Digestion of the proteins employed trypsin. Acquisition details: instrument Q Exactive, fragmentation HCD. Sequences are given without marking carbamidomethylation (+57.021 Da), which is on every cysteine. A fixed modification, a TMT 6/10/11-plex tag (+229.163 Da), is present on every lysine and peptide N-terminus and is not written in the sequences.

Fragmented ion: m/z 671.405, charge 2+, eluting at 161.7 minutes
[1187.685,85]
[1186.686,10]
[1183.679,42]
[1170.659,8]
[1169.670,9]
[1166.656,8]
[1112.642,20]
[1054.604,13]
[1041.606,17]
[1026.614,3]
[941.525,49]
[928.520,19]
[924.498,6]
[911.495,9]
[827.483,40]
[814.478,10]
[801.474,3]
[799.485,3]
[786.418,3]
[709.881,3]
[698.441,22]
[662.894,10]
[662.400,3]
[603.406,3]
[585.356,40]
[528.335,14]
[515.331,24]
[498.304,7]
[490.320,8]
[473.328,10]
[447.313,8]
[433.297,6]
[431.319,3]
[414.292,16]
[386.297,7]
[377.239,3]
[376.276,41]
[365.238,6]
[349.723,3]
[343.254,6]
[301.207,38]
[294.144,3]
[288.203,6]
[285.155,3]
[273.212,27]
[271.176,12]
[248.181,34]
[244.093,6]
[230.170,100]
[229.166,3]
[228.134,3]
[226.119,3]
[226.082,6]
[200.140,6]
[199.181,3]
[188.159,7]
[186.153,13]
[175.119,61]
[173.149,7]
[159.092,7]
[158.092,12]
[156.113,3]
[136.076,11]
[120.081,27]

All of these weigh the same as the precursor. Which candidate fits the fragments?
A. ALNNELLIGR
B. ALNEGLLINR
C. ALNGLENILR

C

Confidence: very strong
Marked peaks: whole tag at 230.170, y(1) at 175.119, b(7) at 941.525, b(4) at 585.356, b(6) at 827.483, b(1) at 301.207, a(1) at 273.212, y(4) at 515.331, b(5) at 698.441, y(8) at 928.520, y(9) at 1041.606, b(2) at 414.292, b(3) at 528.335, b(8) at 1054.604, y(1)-NH3 at 158.092, y(2)-NH3 at 271.176, precursor-NH3(2+) at 662.894, y(7) at 814.478, y(8)-NH3 at 911.495, a(2) at 386.297, y(4)-NH3 at 498.304, int. EN-H2O at 226.082, int. LN-CO at 200.140, y(2) at 288.203, int. EN at 244.093, b(7)-NH3 at 924.498, a(6) at 799.485, precursor-H2O(2+) at 662.400, int. LNG at 285.155, a(8) at 1026.614, int. LN at 228.134